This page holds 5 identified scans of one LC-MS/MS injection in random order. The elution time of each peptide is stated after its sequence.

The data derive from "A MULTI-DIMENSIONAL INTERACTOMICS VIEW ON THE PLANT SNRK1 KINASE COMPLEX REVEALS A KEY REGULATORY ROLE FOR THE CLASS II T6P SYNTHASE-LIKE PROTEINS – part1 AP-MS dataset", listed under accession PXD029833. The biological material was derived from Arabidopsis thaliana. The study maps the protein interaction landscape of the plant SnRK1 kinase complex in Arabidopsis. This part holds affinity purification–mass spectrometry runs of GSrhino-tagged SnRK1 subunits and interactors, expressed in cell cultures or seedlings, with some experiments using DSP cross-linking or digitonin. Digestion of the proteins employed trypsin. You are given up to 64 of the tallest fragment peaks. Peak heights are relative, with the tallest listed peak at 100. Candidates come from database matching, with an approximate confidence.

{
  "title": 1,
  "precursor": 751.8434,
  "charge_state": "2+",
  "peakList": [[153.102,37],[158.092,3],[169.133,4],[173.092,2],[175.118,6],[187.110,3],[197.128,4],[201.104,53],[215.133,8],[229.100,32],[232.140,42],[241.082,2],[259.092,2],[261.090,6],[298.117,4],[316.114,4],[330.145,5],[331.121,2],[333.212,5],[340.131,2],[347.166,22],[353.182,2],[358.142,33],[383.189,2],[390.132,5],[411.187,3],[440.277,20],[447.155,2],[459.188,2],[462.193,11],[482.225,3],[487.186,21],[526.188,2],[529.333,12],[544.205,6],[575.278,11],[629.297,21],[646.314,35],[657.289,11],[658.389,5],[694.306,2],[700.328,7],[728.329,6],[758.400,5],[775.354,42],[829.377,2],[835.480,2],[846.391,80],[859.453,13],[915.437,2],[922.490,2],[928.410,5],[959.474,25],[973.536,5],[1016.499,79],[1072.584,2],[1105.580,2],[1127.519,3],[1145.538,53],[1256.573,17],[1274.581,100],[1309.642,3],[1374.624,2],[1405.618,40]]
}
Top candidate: PMEEGLAEAIDDGR, probability 99%
Annotated peaks:
y12 1274.581
y8 846.391
y10 1016.499
a2 201.104
y11 1145.538
y7 775.354
y2 232.140
y13 1405.618
y6 646.314
b3 358.142
b2 229.100
y9 959.474
y3 347.166
b4 487.186
a6 629.297
y12-18 1256.573
y5 575.278
b6 657.289
y4 462.193
a7 700.328
y1 175.118
b5 544.205
b7 728.329
int(ME) 261.090
b9 928.410
int(MEE) 390.132
a3 330.145
int(EEG) 316.114
y11-18 1127.519
y1-17 158.092
y13-18(2+) 694.306
b3-18 340.131
int(MEEG) 447.155
int(EE) 259.092
a4 459.188
int(EE-18) 241.082
RT (min): 41.1

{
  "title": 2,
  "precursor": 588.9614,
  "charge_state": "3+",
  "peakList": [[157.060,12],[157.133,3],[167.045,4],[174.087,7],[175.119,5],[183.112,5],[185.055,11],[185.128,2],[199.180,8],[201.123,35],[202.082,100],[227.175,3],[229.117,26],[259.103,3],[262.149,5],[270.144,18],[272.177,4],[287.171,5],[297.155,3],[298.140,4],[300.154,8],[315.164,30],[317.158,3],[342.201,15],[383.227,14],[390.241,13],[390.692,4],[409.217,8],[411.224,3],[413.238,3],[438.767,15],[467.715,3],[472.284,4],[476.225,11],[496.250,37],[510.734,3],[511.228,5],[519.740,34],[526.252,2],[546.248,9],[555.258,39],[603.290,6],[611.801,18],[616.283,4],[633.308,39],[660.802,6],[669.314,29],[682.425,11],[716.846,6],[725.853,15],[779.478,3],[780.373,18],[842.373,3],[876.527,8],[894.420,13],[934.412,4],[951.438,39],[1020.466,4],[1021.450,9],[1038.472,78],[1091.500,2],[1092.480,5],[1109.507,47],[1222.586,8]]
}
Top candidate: SNLLDLASGNFHSFSR, probability 99%
Annotated peaks:
b2 202.082
y9 1038.472
y10 1109.507
y10(2+) 555.258
y5 633.308
y8 951.438
y4 496.250
int(LD-28) 201.123
y9(2+) 519.740
b3 315.164
y12(2+) 669.314
int(LD) 229.117
y11(2+) 611.801
y6 780.373
y13(2+) 725.853
int(LLD) 342.201
y7 894.420
b2-17 185.055
y8(2+) 476.225
y9-17 1021.450
y10-18(2+) 546.248
y3 409.217
int(DLA) 300.154
y11 1222.586
int(LL-28) 199.180
a2 174.087
y12-17(2+) 660.802
y13-18(2+) 716.846
y11-17(2+) 603.290
a3 287.171
y10-17 1092.480
y1 175.119
y9-17(2+) 511.228
y2 262.149
y8-17 934.412
b3-17 298.140
y9-18 1020.466
y5-17 616.283
y6(2+) 390.692
int(LDLA) 413.238
y5(2+) 317.158
int(LL) 227.175
int(LA-28) 157.133
y9-18(2+) 510.734
b3-18 297.155
int(SGN) 259.103
b4-17 411.224
y8-17(2+) 467.715
b5-17 526.252
int(LA) 185.128
y10-18 1091.500
RT (min): 42.7

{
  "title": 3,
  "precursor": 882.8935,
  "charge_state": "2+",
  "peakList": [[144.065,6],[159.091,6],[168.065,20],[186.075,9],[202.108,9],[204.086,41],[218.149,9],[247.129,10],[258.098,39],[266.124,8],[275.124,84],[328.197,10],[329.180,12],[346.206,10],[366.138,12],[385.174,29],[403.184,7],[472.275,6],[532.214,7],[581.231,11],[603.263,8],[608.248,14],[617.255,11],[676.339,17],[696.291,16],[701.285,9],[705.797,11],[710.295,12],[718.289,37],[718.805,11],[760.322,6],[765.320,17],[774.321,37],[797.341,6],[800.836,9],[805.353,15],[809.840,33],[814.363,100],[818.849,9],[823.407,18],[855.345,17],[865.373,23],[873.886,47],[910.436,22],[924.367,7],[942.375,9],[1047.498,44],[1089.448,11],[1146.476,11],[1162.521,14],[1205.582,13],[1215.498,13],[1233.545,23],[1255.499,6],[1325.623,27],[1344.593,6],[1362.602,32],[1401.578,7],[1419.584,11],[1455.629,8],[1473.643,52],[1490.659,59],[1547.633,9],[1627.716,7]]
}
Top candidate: HHQEADHSFGSWQAK, probability 99%
Annotated peaks:
y14(2+) 814.363
b2 275.124
y13 1490.659
y13-17 1473.643
precursor-18(2+) 873.886
y9 1047.498
b6 718.289
b13(2+) 774.321
b14(2+) 809.840
y12 1362.602
b3-18 385.174
y8 910.436
y7 823.407
b7 855.345
b13-18(2+) 765.320
y6 676.339
y14-18(2+) 805.353
b11-18(2+) 608.248
y10 1162.521
b11-18 1215.498
b12(2+) 710.295
y3-17 329.180
b10 1146.476
b12 1419.584
b9 1089.448
b11(2+) 617.255
y3-18 328.197
y3 346.206
a2 247.129
b13 1547.633
b12-18(2+) 701.285
b14-18(2+) 800.836
y2 218.149
b8 942.375
int(HQ) 266.124
b5 603.263
b8-18 924.367
y14 1627.716
b12-18 1401.578
b3 403.184
y12-18 1344.593
W immonium 159.091
RT (min): 31.5

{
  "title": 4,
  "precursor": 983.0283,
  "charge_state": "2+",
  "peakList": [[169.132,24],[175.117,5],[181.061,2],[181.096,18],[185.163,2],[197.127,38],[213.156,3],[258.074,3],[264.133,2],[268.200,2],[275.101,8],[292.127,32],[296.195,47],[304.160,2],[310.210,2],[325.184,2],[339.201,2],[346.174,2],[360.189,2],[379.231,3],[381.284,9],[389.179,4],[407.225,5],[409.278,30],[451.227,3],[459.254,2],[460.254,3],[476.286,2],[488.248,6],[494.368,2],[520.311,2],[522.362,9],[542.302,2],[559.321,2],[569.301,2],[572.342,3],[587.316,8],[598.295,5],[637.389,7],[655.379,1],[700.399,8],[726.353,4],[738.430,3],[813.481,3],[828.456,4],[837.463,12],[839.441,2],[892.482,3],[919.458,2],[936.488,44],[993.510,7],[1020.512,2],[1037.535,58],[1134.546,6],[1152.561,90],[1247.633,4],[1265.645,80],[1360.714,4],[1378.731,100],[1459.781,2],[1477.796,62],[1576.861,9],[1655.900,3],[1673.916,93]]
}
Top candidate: YQPVVLIDTPLQFFER, probability 99%
Annotated peaks:
y11 1378.731
y14 1673.916
y9 1152.561
y10 1265.645
y12 1477.796
y8 1037.535
int(PVV) 296.195
y7 936.488
int(PV) 197.127
b2 292.127
int(PVVL) 409.278
int(PV-28) 169.132
y14(2+) 837.463
y13 1576.861
int(PVVLI) 522.362
b2-17 275.101
b5 587.316
b6 700.399
int(PVVLID) 637.389
b4 488.248
y9-18 1134.546
y4 598.295
y1 175.117
b3 389.179
y10-18 1247.633
y11-18 1360.714
y14-18(2+) 828.456
y5 726.353
y15-18(2+) 892.482
y3 451.227
a4 460.254
int(VL) 213.156
b7 813.481
y14-18 1655.900
int(PLQ) 339.201
a5 559.321
y7-17 919.458
y12-18 1459.781
y8-17 1020.512
a2 264.133
y6 839.441
int(QPV) 325.184
b5-18 569.301
int(VL-28) 185.163
y2 304.160
RT (min): 46.2

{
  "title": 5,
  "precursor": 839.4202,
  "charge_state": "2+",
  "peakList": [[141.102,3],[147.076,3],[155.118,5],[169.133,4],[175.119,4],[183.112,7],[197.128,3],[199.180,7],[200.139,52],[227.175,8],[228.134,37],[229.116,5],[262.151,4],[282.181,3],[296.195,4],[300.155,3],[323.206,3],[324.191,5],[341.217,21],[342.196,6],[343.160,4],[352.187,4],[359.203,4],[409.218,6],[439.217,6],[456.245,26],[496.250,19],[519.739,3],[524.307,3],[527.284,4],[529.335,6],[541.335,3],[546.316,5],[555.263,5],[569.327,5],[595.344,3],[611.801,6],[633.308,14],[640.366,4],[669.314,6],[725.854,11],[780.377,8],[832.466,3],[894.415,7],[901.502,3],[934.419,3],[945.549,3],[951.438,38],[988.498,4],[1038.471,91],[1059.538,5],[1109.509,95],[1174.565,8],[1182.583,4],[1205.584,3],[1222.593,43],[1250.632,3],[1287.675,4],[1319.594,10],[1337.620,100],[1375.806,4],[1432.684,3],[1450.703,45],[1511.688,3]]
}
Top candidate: NLLDLASGNFHSFSR, probability 99%
Annotated peaks:
y12 1337.620
y10 1109.509
y9 1038.471
a2 200.139
y13 1450.703
y11 1222.593
y8 951.438
b2 228.134
b4 456.245
b3 341.217
y4 496.250
y5 633.308
y13(2+) 725.854
y6 780.377
int(LL) 227.175
y7 894.415
int(LL-28) 199.180
y3 409.218
y11(2+) 611.801
y12(2+) 669.314
b4-17 439.217
b5 569.327
y10(2+) 555.263
b3-17 324.191
int(LD) 229.116
b11 1182.583
b6 640.366
y2 262.151
y1 175.119
y9(2+) 519.739
b3-18 323.206
y8-17 934.419
int(DLA) 300.155
y13-18 1432.684
a5 541.335
RT (min): 42.9